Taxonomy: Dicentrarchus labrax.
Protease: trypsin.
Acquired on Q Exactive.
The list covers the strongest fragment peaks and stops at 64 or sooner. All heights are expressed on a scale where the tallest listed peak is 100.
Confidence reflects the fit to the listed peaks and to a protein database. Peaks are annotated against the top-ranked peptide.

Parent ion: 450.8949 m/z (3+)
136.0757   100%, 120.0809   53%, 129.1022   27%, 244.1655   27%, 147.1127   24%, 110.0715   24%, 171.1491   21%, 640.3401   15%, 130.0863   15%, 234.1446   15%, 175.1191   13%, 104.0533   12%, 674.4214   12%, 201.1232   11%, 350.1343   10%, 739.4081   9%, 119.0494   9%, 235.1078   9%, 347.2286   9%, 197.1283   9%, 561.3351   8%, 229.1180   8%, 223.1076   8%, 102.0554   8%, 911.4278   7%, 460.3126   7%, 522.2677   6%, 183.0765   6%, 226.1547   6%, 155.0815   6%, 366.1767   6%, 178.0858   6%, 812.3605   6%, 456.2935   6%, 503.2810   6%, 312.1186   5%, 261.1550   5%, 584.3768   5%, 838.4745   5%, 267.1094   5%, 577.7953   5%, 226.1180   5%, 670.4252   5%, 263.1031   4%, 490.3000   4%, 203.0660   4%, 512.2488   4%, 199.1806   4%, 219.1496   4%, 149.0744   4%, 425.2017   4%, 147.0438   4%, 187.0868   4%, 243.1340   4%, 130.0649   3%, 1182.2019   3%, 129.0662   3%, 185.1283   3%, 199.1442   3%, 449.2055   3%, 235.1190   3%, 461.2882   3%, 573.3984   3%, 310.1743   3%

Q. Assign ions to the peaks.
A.
y1 +K 147.1127
y2 +N 261.1550
y4 +EI 503.2810
y5 +H 640.3401
y6 +V 739.4081
y7 +V 838.4745
y1-H2O 129.1022
y1-NH3 130.0863
a2 223.1076
internal-VV-CO 171.1491
internal-VV 199.1442
internal-SD 203.0660
internal-DF-CO 235.1078
internal-EI 243.1340
internal-DF 263.1031
internal-HE 267.1094
internal-SDF 350.1343
internal-VHE 366.1767
internal-SDFV 449.2055
immonium E 102.0554
immonium H 110.0715
immonium F 120.0809
immonium Y 136.0757

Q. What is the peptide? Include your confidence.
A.
#1 YSDFVVHEINK | 99%